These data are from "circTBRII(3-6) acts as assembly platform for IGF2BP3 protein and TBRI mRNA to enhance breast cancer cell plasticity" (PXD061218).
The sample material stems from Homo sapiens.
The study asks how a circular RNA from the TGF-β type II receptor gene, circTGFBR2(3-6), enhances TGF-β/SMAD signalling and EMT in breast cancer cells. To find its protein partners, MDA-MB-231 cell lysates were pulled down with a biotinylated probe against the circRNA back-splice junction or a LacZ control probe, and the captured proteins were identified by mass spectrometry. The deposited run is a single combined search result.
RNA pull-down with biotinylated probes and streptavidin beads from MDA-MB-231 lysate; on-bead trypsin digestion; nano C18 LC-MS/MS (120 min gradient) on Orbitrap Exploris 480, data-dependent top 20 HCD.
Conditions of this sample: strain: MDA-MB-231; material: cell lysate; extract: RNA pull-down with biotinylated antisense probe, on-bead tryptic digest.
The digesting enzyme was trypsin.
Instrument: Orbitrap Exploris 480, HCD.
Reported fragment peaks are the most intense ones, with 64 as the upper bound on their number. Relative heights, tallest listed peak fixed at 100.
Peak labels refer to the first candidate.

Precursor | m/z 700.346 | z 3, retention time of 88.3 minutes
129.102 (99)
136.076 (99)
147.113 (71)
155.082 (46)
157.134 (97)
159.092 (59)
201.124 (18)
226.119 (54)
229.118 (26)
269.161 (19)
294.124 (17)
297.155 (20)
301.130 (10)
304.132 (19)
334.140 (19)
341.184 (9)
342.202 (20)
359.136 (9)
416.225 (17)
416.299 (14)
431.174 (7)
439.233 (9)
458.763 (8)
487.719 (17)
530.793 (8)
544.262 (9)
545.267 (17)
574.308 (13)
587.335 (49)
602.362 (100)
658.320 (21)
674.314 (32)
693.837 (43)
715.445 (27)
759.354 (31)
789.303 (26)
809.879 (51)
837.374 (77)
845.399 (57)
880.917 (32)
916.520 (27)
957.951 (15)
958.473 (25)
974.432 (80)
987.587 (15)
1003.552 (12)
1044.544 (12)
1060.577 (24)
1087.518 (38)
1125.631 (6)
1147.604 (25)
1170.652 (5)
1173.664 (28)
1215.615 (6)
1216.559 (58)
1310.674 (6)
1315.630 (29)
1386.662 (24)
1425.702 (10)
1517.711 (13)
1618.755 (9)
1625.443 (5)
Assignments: Y immonium 136.076 | int. GP 155.082 | a2 157.134 | int. VE-CO 201.124 | int. GPA 226.119 | int. VE 229.118 | int. GPAA 297.155 | int. HY 301.130 | int. ATM 304.132 | int. PAAT 341.184 | int. VEL 342.202 | y4 416.225 | y8 2+ 487.719 | y9 2+ 544.262 | y5 545.267 | y11 2+ 658.320 | y6 674.314 | y12 2+ 693.837 | y13 2+ 759.354 | y14 2+ 809.879 | y7 837.374 | y15 2+ 845.399 | y16 2+ 880.917 | y18 2+ 957.951 | y8 974.432 | y9 1087.518 | y10 1216.559 | y11 1315.630 | y12 1386.662 | y13 1517.711 | y14 1618.755
Candidate: ALGPAATMAVELHYEEGSPR (99%)
PTMs: none
Molecular formula: C91H143N25O30S
Explained intensity: 59%
Bonds covered: 14 of 19
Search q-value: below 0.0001
Species: Homo sapiens
Residues whose order the peaks leave open: A1-L2, G3-P4, G17-R20